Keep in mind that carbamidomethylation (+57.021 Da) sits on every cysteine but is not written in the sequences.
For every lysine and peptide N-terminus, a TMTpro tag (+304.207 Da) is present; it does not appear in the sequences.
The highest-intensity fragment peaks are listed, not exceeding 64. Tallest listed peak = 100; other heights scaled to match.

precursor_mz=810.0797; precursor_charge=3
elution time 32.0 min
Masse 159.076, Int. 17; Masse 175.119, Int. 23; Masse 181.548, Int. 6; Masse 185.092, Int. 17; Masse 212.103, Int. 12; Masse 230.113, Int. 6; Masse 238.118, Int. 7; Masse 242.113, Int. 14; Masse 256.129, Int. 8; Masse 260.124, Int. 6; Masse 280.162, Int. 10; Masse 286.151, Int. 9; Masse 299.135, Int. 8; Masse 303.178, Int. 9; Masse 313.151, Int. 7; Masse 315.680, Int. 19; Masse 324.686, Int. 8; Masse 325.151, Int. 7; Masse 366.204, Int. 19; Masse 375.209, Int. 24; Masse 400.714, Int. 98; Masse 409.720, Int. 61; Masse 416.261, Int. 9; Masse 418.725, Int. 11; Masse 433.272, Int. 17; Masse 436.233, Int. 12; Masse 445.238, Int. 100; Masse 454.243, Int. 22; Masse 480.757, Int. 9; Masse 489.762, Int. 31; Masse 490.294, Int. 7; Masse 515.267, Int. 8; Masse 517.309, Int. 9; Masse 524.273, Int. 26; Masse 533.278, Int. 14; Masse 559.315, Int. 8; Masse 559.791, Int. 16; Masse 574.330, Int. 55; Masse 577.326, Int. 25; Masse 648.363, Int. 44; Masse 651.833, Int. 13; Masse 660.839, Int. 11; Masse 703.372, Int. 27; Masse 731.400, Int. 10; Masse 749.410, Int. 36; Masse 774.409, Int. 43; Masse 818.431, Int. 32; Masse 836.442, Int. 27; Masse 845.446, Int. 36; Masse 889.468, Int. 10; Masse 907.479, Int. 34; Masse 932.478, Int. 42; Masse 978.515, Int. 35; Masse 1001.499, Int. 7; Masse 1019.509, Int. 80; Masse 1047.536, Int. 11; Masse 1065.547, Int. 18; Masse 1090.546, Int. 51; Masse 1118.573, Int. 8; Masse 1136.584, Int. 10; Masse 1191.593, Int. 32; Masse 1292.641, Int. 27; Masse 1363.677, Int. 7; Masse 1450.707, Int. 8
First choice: QGSATSAASATTASSAAEGTLQR (prob. 0.99)
Modifications: only the fixed ones | Elemental formula: C91[13C]7H167N29[15N]2O40 | Calculated monoisotopic mass: 2427.2162 Da | Error: +0.4 ppm | Backbone bonds with an ion: 22 of 22 | Observed mass: 2427.217 Da | Residues the ladder does not order: none
Marked peaks: 1019.51 y10, 574.33 y5, 1090.55 y11, 648.36 b4, 774.41 y7, 932.48 y9, 845.45 y8, 749.41 b5, 978.52 b8, 907.48 b7, 1191.59 y12, 818.43 b6-H2O, 836.44 b6, 703.37 y6, 1292.64 y13, 577.33 b3, 175.12 y1, 1065.55 b9, 433.27 b1, 159.08 internal-SA, 242.11 internal-SAT-H2O, 212.10 internal-SAA-H2O, 1047.54 b9-H2O, 731.40 b5-H2O, 889.47 b7-H2O, 1136.58 b10, 416.26 y3, 517.31 y4, 286.15 y2-NH3, 303.18 y2, 1450.71 y15, 559.32 b3-H2O, 1118.57 b10-H2O, 1001.50 y10-H2O, 490.29 b2, 1363.68 y14, 230.11 internal-SAA, 260.12 internal-SAT

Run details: Sample: Mus musculus. The study compares seven quantitative proteomics strategies (label-free DDA, BoxCar, DIA, and several TMTpro methods including MS2, SPS-MS3, real-time search and complementary ion quantification) on cerebellum from wild type and Fmr1 knockout mice, a model of Fragile X Syndrome. Four biological replicates per genotype, each pooled from three mice, were prepared. In TMT runs all samples of both genotypes are multiplexed in one run. Sample details: material: cerebellum; tmt mix: wild type and Fmr1 knockout. The protease here was trypsin. Note that the data were acquired on Orbitrap Eclipse with HCD fragmentation.